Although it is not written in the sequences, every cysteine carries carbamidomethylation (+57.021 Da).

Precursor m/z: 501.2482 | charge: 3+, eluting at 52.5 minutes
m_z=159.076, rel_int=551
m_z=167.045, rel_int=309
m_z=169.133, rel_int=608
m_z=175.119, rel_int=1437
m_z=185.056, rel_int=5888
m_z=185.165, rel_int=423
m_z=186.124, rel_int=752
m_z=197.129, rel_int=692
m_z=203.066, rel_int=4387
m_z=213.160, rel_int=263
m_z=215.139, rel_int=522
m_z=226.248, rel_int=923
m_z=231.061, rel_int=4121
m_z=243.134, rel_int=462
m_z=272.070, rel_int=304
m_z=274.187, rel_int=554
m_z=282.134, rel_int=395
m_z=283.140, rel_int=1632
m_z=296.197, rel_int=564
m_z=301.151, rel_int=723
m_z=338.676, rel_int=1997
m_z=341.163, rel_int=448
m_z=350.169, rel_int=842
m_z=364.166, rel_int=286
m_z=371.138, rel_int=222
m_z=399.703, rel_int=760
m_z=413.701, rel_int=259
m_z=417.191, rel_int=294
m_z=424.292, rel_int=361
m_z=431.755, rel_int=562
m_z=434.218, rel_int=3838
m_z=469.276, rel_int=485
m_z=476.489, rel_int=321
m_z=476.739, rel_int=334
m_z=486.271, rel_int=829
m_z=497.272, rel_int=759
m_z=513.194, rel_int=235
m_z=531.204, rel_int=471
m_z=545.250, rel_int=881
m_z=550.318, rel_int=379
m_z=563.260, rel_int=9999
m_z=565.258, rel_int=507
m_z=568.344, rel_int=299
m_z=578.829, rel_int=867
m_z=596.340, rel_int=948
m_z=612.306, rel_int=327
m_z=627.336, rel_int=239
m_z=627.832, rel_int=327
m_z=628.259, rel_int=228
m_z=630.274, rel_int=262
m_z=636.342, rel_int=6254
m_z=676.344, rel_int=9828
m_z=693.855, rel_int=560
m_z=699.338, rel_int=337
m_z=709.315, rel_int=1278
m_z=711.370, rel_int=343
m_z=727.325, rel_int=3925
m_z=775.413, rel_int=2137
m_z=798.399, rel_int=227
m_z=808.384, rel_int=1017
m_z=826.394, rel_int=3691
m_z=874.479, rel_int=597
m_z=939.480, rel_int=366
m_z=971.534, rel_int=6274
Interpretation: DDN[Deamidated]GKPVVLECVR (high, 99%)
Mods: deamidation on N3; Chemical formula: C62H104N18O23S; Precursor error: -1.0 ppm; Matched intensity: 81%; Backbone bonds with an ion: 12 of 12; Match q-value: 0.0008; Neutral mass: 1500.723 Da; Order taken from the database: none
Matched peaks:
* 563.26 = y4
* 676.34 = y5
* 971.53 = y8
* 636.34 = y11 2+
* 203.07 = a2
* 231.06 = b2
* 727.33 = b7
* 434.22 = y3
* 826.39 = b8
* 775.41 = y6
* 338.68 = y5 2+
* 175.12 = y1
* 709.32 = b7-H2O
* 808.38 = b8-H2O
* 545.25 = y4-H2O
* 578.83 = y10 2+
* 486.27 = y8 2+
* 186.12 = GK internal
* 301.15 = N[Deamidated]GK internal
* 197.13 = PV internal
* 169.13 = PV-CO internal
* 874.48 = y7
* 296.20 = PVV internal
* 693.86 = y12 2+
* 274.19 = y2
* 215.14 = LE-CO internal
* 531.20 = b5
* 243.13 = LE internal
* 185.17 = VL-CO internal
* 282.13 = y4 2+
* 550.32 = y9 2+
* 939.48 = b9
* 424.29 = KPVV internal
* 627.83 = y11-NH3 2+
* 417.19 = y3-NH3
* 364.17 = b7 2+
* 213.16 = VL internal
* 413.70 = b8 2+
* 627.34 = y11-H2O 2+
* 513.19 = b5-H2O
* 628.26 = b6
* 798.40 = a8

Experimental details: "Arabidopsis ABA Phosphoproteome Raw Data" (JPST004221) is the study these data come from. Source organism: Arabidopsis thaliana. The sample: strain: Col-0; genotype: wild type; material: root; treatment: abscisic acid (ABA); dose: 50 µM; time: 0 min; extract: phosphopeptide enrichment (HAMMOC). The protease here was trypsin. The mass spectrometer used was Q Exactive, with HCD as the fragmentation method.